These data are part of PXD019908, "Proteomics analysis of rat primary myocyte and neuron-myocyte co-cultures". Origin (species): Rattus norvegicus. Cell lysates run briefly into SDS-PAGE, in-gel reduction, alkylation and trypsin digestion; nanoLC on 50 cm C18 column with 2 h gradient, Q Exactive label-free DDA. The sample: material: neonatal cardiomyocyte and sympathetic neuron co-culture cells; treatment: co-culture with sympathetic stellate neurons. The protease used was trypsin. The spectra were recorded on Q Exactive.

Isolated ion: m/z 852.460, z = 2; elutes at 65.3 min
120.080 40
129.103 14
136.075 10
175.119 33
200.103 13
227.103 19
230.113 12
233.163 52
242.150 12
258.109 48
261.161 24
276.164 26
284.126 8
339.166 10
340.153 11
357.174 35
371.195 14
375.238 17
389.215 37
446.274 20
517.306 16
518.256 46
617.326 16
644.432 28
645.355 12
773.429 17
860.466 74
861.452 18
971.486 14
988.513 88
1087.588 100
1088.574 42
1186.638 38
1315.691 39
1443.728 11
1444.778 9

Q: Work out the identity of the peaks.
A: {"y10": 1087.588, "y9": 988.513, "y8": 860.466, "a2": 233.163, "internal QE": 258.109, "b4": 518.256, "F immonium": 120.080, "y12": 1315.691, "y11": 1186.638, "b3": 389.215, "internal QEV": 357.174, "y1": 175.119, "y2": 276.164, "b2": 261.161, "y4": 446.274, "y7": 773.429, "y3": 375.238, "y5": 517.306, "b5": 617.326, "y9-17": 971.486, "internal QA": 200.103, "internal IQ": 242.150, "internal QE-28": 230.113, "y13": 1443.728, "internal QEV-18": 339.166}

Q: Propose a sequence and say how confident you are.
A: FIQEVVQSQQAAVTR
Confidence: 0.99

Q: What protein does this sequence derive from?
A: Rho guanine nucleotide exchange factor 1 (Arhgef1, Q9Z1I6), residues 136 to 150.

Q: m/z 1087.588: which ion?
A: Peak m/z 1087.588 -> y10: the last 10 residues (VQSQQAAVTR), charge 1+.

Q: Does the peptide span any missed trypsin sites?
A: There are none.